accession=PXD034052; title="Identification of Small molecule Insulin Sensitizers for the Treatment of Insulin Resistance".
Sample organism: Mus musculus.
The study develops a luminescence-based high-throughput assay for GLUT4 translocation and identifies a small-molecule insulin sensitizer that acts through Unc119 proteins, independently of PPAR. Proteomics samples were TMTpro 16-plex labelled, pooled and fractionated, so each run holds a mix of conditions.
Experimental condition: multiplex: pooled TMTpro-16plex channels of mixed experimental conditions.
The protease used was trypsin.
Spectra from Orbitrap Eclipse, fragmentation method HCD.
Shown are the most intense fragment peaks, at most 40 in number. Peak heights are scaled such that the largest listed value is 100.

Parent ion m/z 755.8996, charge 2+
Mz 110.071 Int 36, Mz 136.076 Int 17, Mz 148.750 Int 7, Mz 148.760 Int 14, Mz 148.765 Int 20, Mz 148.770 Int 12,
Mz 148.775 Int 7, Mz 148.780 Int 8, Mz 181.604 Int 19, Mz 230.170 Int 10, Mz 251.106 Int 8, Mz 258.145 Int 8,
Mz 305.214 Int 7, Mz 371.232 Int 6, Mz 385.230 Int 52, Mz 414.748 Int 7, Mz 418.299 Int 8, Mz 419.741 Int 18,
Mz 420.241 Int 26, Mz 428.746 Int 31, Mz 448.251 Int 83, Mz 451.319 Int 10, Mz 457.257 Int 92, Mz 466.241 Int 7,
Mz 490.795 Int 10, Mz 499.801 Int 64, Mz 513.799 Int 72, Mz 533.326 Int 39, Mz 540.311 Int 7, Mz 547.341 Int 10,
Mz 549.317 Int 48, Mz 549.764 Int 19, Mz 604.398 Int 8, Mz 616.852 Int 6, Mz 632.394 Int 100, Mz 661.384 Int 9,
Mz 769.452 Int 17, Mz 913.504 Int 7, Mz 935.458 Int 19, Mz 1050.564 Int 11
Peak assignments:
251.106  y(2)+ +TM
420.241  b(1)+ +(+304.21)-D
533.326  b(2)+ +I
632.394  b(3)+ +V
769.452  b(4)+ +H
428.746  b(5)++ +S
913.504  b(6)+ +G
457.257  b(6)++
513.799  b(7)++ +L
549.317  b(8)++ +A
419.741  b(5)-H2O++
448.251  b(6)-H2O++
540.311  b(8)-H2O++
604.398  a(3)+
258.145  int SGL
110.071  imm H
136.076  imm Y
305.214  cleaved tag
Best candidate: (+304.21)-DIVHSGLAYTM
Match confidence: confident
Could also be: -
PTMs: a TMTpro tag on the N-terminus
Chemical formula: C61[13C]7H108N14[15N]2O20S
Calculated mass: 1509.7822 Da
Intensity explained: 65%
Backbone bonds with an ion: 9 of 10
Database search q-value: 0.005
Protein's organism: Mus musculus
Stretches of unproven order: T10-M11